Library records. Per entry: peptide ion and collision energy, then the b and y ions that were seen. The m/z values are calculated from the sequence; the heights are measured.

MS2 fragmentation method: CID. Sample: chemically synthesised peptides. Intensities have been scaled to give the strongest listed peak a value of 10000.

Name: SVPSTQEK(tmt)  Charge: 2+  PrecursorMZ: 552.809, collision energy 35
[376.276, 100] (y1)
[459.758, 10000] (y6²⁺)
[505.318, 200] (y2)
[918.509, 200] (y6)

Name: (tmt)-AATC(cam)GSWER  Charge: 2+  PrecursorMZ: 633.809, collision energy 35
[301.207, 3899] (b1)
[304.162, 300] (y2)
[317.651, 200] (y5²⁺)
[372.244, 3201] (b2)
[448.190, 100] (y7²⁺)
[473.292, 7002] (b3)
[490.241, 1100] (y3)
[577.273, 600] (y4)
[690.344, 3301] (b5)
[777.376, 10000] (b6)
[794.325, 3101] (y6)
[895.373, 4800] (y7)
[963.456, 4900] (b7)
[966.410, 7598] (y8)
[1092.498, 9800] (b8)

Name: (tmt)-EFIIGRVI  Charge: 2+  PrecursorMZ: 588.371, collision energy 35
[231.170, 400] (y2)
[279.192, 200] (y5²⁺)
[359.213, 2700] (b1)
[387.271, 300] (y3)
[409.268, 600] (y7²⁺)
[444.293, 1300] (y4)
[473.290, 10000] (b6²⁺)
[506.281, 2100] (b2)
[522.824, 3899] (b7²⁺)
[557.377, 3601] (y5)
[619.365, 4399] (b3)
[670.461, 1500] (y6)
[732.449, 3601] (b4)
[789.471, 1100] (b5)
[817.529, 4600] (y7)
[945.572, 200] (b6)

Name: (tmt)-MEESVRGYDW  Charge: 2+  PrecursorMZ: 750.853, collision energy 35
[361.211, 200] (b1)
[481.252, 800] (b6²⁺)
[490.253, 500] (b2)
[509.763, 100] (b7²⁺)
[591.295, 600] (b8²⁺)
[619.296, 700] (b3)
[648.808, 10000] (b9²⁺)
[696.310, 200] (y5)
[706.328, 400] (b4)
[805.396, 300] (b5)
[882.410, 400] (y7)
[1011.453, 300] (y8)
[1140.496, 400] (y9)

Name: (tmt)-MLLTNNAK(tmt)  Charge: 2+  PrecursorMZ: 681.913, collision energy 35
[361.211, 5498] (b1)
[376.276, 3201] (y1)
[447.313, 2400] (y2)
[474.295, 7202] (b2)
[501.811, 100] (y7²⁺)
[561.356, 2200] (y3)
[587.379, 7500] (b3)
[675.399, 3201] (y4)
[688.427, 1100] (b4)
[776.446, 10000] (y5)
[802.469, 1600] (b5)
[889.530, 7300] (y6)
[916.512, 2300] (b6)
[987.549, 2500] (b7)
[1002.615, 6699] (y7)

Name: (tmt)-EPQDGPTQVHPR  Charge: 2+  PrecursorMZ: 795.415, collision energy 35
[272.172, 300] (y2)
[359.213, 1899] (b1)
[409.231, 200] (y3)
[508.299, 200] (y4)
[584.324, 300] (b3)
[616.313, 800] (y11²⁺)
[636.358, 100] (y5)
[659.833, 400] (b10²⁺)
[699.351, 8901] (b4)
[708.359, 200] (b11²⁺)
[737.405, 200] (y6)
[756.373, 400] (b5)
[834.458, 200] (y7)
[891.480, 10000] (y8)
[1006.506, 400] (y9)
[1082.532, 200] (b8)
[1181.600, 500] (b9)
[1231.618, 3000] (y11)
[1318.659, 400] (b10)
[1415.712, 100] (b11)

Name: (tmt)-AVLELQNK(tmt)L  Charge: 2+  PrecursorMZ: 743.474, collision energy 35
[301.207, 3601] (b1)
[400.276, 3999] (b2)
[487.298, 100] (y6²⁺)
[489.360, 6299] (y2)
[513.360, 2800] (b3)
[543.840, 100] (y7²⁺)
[593.374, 100] (y8²⁺)
[603.403, 4099] (y3)
[642.402, 6602] (b4)
[677.927, 10000] (b8²⁺)
[731.461, 2900] (y4)
[755.486, 1899] (b5)
[844.545, 4800] (y5)
[883.545, 2200] (b6)
[973.588, 3601] (y6)
[997.588, 1000] (b7)
[1086.672, 4399] (y7)
[1185.740, 2500] (y8)

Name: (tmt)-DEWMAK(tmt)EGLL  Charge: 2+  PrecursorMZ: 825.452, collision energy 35
[345.197, 2400] (b1)
[474.240, 2500] (b2)
[588.836, 200] (y8²⁺)
[610.331, 3501] (b6²⁺)
[653.357, 800] (y9²⁺)
[660.319, 3601] (b3)
[674.852, 5498] (b7²⁺)
[703.363, 10000] (b8²⁺)
[759.905, 7998] (b9²⁺)
[788.508, 2000] (y5)
[791.360, 2300] (b4)
[859.545, 2500] (y6)
[862.397, 1500] (b5)
[990.586, 2200] (y7)
[1176.665, 2600] (y8)
[1219.655, 200] (b6)
[1305.707, 1700] (y9)

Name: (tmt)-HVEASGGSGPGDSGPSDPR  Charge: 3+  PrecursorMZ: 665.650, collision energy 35
[272.172, 3899] (y2)
[333.692, 100] (b4²⁺)
[367.229, 100] (b1)
[387.199, 100] (y3)
[415.686, 200] (y8²⁺)
[434.230, 600] (b7²⁺)
[466.298, 100] (b2)
[477.746, 200] (b8²⁺)
[492.723, 800] (y10²⁺)
[506.256, 1100] (b9²⁺)
[521.233, 1300] (y11²⁺)
[564.749, 300] (y12²⁺)
[571.283, 600] (y5)
[583.294, 500] (b11²⁺)
[593.260, 400] (y13²⁺)
[595.340, 300] (b3)
[621.771, 300] (y14²⁺)
[628.305, 800] (y6)
[640.807, 1600] (b12²⁺)
[684.323, 1000] (b13²⁺)
[712.834, 1400] (b14²⁺)
[715.337, 800] (y7)
[753.409, 300] (b5)
[761.360, 100] (b15²⁺)
[804.876, 300] (b16²⁺)
[810.431, 200] (b6)
[830.364, 200] (y8)
[862.390, 10000] (b17²⁺)
[867.452, 300] (b7)
[887.385, 100] (y9)
[910.916, 100] (b18²⁺)
[954.484, 600] (b8)
[984.438, 900] (y10)
[1011.506, 900] (b9)
[1041.460, 300] (y11)